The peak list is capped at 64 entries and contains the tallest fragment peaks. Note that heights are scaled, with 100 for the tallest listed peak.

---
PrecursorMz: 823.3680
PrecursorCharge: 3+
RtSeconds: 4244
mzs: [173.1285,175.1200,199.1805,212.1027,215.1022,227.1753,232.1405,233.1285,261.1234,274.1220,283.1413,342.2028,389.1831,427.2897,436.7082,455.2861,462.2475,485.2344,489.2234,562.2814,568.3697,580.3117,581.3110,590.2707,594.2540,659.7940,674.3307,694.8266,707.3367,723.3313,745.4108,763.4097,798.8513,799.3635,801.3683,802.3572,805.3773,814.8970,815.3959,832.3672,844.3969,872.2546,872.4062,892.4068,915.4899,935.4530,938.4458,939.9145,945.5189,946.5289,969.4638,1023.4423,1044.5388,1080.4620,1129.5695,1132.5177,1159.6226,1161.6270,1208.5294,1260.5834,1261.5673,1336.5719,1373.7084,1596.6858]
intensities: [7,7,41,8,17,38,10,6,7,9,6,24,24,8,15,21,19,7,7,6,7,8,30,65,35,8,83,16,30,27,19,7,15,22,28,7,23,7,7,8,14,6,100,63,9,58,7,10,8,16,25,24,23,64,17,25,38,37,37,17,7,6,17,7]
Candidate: RNSMTPNAPYQQGMSMPDVMGR - 99%
Modifications: none; Molecular formula: C100H162N32O33S4; Precursor mass error: -1.7 ppm; Bonds covered: 15 of 21; Protein's organism: Homo sapiens; Neutral mass: 2467.082 Da; Order not fixed by the main ion series: R1-M4, P6-N7, P17-D18, V19-M20
Fragment matches:
y1 175.1200
y2 232.1405
y4 462.2475
y6 674.3307
y7 805.3773
y8 892.4068
y9 1023.4423
y10 1080.4620
y11 1208.5294
y12 1336.5719
y14 1596.6858
y14(2+) 798.8513
y17(2+) 939.9145
b4 489.2234
b5 590.2707
b7 801.3683
b8 872.4062
b8(2+) 436.7082
b9 969.4638
b9(2+) 485.2344
b10 1132.5177
b11 1260.5834
b12(2+) 694.8266
b13(2+) 723.3313
b15(2+) 832.3672
y12-H2O(2+) 659.7940
internal PN 212.1027
internal DV 215.1022
internal PY-CO 233.1285
internal PY 261.1234
internal PNA 283.1413
internal PYQ 389.1831

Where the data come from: The material is from Homo sapiens. Sample conditions: strain: U2OS; treatment: untreated; time: 0 h; extract: His10-SUMO-2 conjugate purification (denaturing). Proteins were proteolysed with trypsin. Note that fragmentation was by HCD.